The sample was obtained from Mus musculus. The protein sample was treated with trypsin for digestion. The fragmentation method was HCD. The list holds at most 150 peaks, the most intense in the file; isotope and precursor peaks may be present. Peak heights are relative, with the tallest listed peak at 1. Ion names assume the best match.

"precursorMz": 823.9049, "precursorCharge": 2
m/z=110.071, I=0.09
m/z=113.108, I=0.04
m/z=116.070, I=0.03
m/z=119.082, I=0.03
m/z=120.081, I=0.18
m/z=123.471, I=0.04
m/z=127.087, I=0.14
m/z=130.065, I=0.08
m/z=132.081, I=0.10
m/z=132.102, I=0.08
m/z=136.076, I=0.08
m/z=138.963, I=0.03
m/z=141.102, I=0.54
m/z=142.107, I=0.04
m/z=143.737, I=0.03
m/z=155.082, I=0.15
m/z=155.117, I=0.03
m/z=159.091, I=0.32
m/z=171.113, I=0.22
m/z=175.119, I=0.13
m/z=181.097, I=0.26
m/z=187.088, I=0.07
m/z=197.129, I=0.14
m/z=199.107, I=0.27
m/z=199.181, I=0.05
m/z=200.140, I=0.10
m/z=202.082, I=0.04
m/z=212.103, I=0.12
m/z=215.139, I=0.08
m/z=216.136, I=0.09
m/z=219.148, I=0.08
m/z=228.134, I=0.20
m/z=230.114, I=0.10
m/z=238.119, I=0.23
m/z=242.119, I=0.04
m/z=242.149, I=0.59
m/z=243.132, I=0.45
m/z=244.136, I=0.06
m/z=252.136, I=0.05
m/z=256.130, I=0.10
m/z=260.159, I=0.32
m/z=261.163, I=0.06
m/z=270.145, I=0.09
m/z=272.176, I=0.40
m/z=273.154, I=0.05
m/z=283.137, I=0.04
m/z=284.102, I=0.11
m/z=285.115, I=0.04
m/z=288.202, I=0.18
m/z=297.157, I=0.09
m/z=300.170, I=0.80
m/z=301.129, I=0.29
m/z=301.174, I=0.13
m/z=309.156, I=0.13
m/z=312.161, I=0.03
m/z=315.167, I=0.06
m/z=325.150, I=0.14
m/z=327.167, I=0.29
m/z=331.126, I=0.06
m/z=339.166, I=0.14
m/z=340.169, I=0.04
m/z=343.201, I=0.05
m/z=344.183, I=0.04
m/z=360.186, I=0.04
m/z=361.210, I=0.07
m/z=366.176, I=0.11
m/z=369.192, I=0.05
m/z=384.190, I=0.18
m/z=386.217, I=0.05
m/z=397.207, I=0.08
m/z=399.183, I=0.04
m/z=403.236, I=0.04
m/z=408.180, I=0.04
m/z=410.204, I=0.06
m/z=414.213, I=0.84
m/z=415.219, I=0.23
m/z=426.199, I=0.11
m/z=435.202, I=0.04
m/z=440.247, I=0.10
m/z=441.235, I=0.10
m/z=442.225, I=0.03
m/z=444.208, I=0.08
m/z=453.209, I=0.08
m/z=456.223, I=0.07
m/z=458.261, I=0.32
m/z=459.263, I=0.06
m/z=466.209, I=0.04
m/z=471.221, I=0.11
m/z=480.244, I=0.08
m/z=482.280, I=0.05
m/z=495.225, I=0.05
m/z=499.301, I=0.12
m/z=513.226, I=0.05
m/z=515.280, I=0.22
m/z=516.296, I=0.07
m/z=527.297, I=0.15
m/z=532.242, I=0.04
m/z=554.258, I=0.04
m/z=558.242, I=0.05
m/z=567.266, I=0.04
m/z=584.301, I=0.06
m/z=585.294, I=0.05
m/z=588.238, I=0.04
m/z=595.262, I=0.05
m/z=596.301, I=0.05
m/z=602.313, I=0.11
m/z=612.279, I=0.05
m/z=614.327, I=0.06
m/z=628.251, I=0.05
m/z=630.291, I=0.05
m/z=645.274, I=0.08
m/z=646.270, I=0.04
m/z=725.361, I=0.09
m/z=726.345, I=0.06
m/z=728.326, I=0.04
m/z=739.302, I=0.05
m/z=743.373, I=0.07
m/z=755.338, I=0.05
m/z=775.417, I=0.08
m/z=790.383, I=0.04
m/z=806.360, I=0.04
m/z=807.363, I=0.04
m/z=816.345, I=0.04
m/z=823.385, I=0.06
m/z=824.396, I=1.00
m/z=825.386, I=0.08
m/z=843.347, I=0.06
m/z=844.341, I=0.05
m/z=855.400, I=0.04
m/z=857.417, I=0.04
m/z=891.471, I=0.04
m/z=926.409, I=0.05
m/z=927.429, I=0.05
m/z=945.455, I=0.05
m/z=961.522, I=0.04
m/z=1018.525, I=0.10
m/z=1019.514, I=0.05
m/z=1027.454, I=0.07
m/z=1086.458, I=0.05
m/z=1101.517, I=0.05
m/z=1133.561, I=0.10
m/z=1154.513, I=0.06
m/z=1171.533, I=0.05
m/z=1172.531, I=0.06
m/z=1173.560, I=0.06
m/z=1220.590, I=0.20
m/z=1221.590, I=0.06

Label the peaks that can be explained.
132.102 -> y1 +L, 260.159 -> y2 +Q, 361.210 -> y3 +T, 458.261 -> y4 +P, 515.280 -> y5 +G, 602.313 -> y6 +S, 300.170 -> b2 +IW, 414.213 -> b3 +N, 527.297 -> b4 +L, 614.327 -> b5 +S, 743.373 -> b6 +E, 857.417 -> b7 +N, 242.149 -> y2-H2O, 243.132 -> y2-NH3, 343.201 -> y3-H2O, 344.183 -> y3-NH3, 440.247 -> y4-H2O, 441.235 -> y4-NH3, 584.301 -> y6-H2O, 725.361 -> b6-H2O, 726.345 -> b6-NH3, 1171.533 -> b11-H2O, 1172.531 -> b11-NH3, 272.176 -> a2, 386.217 -> a3, 499.301 -> a4, 238.119 -> internal-GPT-H2O, 256.130 -> internal-GPT, 297.157 -> internal-NLS-H2O, 309.156 -> internal-PTQ-H2O, 315.167 -> internal-NLS, 327.167 -> internal-PTQ, 331.126 -> internal-SEN, 384.190 -> internal-GPTQ, 444.208 -> internal-NLSE, 159.091 -> immonium W, 244.136 -> y2-NH3 iso1, 261.163 -> y2 iso1, 301.174 -> b2 iso1, 415.219 -> b3 iso1, 459.263 -> y4 iso1

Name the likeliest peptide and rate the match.
1. IWNLSENSTSGPTQL (confidence 99%)

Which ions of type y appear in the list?
y1, y2, y3, y4, y5 and y6.

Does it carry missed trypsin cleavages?
None present.